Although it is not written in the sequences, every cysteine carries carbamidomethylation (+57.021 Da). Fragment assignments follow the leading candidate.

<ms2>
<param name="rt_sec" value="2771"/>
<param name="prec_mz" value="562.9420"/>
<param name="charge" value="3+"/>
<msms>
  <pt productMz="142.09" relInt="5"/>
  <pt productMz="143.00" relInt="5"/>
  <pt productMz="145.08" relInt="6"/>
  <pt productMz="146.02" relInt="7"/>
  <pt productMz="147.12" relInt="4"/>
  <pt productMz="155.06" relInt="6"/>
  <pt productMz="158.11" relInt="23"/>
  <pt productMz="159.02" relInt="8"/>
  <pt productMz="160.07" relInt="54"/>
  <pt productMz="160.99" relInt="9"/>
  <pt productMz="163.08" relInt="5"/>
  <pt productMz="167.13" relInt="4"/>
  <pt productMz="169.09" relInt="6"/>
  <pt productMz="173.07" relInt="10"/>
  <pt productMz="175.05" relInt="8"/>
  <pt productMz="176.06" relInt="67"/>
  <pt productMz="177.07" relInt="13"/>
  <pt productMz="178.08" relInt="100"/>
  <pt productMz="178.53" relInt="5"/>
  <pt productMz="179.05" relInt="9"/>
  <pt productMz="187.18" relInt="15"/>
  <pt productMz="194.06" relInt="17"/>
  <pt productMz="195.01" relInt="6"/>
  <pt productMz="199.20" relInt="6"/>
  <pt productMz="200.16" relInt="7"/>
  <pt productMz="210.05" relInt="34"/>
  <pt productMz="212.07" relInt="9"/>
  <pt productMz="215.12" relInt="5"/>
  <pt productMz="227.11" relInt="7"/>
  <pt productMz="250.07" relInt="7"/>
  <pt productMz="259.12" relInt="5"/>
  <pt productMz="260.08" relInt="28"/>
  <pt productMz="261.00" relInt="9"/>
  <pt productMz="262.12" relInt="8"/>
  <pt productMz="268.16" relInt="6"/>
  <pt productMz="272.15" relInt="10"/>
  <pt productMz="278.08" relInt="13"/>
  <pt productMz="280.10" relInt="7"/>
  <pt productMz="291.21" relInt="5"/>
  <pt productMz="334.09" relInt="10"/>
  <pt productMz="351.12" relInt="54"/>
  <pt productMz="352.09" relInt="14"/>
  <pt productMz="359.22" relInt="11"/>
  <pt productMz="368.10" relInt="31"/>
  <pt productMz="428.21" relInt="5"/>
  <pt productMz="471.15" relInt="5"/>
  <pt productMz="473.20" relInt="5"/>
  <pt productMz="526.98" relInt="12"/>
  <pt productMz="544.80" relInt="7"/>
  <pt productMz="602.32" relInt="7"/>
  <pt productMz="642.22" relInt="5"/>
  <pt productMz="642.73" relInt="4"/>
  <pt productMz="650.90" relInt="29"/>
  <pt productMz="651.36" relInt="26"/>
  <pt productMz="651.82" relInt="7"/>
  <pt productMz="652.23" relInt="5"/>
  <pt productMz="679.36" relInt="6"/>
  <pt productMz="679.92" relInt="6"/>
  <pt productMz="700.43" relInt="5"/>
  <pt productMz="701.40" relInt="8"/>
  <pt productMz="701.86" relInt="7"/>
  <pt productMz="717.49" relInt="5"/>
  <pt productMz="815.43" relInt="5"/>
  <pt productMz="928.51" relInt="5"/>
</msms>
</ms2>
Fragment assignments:
175.05: y1
272.15: y2
717.49: y5
473.20: y7^2
602.32: y9^2
650.90: y10^2
701.40: y11^2
173.07: b2
158.11: y1-NH3
155.06: b2-H2O
268.16: b3-H2O
145.08: a2
Possible identities:
* ATITPEELDCERPR	99%
Elemental formula: C69H115N21O26S; Calculated monoisotopic mass: 1685.8043 Da; Precursor mass error: -0.1 ppm; Cleavages seen: 8 of 13; Precursor neutral mass: 1685.804 Da; Cleavage: one end was not made by the enzyme; Residues whose order the peaks leave open: A1-T2, L8-D9, C10-R12

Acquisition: Proteolysis was carried out with trypsin. The peptide ions were fragmented by HCD. Expect fragment mass errors of up to 0.5 m/z.